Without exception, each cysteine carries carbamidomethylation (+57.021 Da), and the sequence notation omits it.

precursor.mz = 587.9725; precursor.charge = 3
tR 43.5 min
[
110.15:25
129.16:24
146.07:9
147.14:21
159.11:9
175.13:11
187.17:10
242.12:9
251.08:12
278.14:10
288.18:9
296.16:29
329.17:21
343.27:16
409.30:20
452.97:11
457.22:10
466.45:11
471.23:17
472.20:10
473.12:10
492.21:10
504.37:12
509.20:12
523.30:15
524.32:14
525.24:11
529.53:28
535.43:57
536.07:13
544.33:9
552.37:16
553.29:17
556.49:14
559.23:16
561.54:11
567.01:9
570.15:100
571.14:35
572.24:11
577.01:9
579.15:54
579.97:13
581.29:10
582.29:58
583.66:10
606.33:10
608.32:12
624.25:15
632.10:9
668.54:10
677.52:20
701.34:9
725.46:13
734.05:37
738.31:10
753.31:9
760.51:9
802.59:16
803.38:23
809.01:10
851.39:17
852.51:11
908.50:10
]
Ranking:
1) SAHLTNPW(kyn)NEHKPVK 85%
2) other 15%
PTMs: oxidation to kynurenine on W8 | Formula: C78H120N24O23 | Monoisotopic mass: 1760.8958 Da | Backbone bonds with an ion: 9 of 14 | Protein: YTH domain-containing protein 1 (Ythdc1, E9Q5K9) | Organism: Mus musculus | Order not fixed by the main ion series: S1-A2, T5-N6, P7-W8, N9-E10, P13-V14
Peak identities: 110.15: imm H, 129.16: y1-H2O, 147.14: y1, 159.11: b2, 278.14: b3-H2O, 296.16: b3, 343.27: y3, 409.30: b4, 471.23: y4, 492.21: b5-H2O, 535.43: y13+++, 570.15: y9++, 582.29: parent-H2O+++, 606.33: b6-H2O, 608.32: y5, 624.25: b6, 677.52: y11++, 734.05: y12++, 802.59: y13++, 851.39: y7, 852.51: y7 13C

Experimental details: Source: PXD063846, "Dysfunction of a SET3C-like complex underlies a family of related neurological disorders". The specimen is from Mus musculus. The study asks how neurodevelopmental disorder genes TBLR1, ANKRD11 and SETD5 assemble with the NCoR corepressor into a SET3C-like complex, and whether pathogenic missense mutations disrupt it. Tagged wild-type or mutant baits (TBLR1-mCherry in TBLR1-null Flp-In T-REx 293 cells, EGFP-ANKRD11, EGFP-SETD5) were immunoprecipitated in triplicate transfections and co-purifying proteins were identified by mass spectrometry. Proteins were cut into peptides with trypsin. The spectra were recorded with HCD fragmentation. Fragments were measured at unit resolution, so match them within 0.5 m/z.